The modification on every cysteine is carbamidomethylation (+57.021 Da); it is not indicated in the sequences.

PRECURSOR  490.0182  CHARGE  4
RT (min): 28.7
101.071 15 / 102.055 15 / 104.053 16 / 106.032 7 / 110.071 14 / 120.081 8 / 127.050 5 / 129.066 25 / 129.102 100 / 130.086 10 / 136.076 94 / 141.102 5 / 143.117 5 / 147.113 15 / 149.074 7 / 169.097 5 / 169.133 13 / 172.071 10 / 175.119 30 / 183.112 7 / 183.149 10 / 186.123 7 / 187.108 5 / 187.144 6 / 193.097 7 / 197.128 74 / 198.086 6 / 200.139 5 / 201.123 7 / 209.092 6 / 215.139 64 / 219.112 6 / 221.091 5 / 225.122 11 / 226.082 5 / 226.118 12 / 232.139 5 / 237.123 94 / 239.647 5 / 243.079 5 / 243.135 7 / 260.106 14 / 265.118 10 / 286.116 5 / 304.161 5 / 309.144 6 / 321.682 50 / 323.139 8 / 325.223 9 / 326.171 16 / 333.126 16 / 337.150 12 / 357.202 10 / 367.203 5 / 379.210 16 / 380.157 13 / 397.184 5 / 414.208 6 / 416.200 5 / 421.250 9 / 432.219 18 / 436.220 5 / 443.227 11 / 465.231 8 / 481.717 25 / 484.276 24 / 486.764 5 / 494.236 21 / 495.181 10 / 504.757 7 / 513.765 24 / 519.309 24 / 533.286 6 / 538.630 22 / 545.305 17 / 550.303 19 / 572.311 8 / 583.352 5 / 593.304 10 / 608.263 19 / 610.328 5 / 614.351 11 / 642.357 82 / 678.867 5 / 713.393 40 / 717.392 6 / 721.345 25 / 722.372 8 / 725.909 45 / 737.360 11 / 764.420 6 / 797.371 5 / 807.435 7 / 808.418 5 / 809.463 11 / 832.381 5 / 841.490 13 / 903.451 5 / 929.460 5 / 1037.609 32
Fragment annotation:
101.07  Imm-Q
102.06  a1
136.08  Imm-Y
141.10  internal-AP-CO
169.10  internal-AP
169.13  internal-PV-CO
172.07  internal-GN
175.12  y1
193.10  internal-YG-CO
197.13  internal-PV
200.14  internal-KA
215.14  a2
221.09  internal-YG
225.12  b2-H2O
237.12  internal-TY-CO
243.14  b2
265.12  internal-TY
286.12  internal-GNN
304.16  y2
321.68  y5++
325.22  internal-KPV
326.17  b3-H2O
357.20  y6++
414.21  y3-H2O
421.25  y7++
432.22  y3
484.28  y13+++
519.31  y9++
538.63  y14+++
545.31  y4
572.31  y15+++
583.35  y10++
642.36  y5
713.39  y6
717.39  y13-NH3++
725.91  y13++
807.44  y14++
841.49  y7
1037.61  y9
Best match: EITYGNNKPVKAPLQER
Match confidence: 0.99
Mods: none
Molecular formula: C86H141N25O27
Calculated monoisotopic mass: 1956.0429 Da
Precursor error: +0.4 ppm
Share of listed intensity explained: 58%
Bond coverage: 12 of 16
Source protein: Acrosin (ACR, P10323)
Position in protein: 107-123
Organism: Homo sapiens

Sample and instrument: The sample is from Homo sapiens. Experimental condition: material: ejaculated spermatozoa. Digestion: trypsin. MS2 fragmentation method: HCD.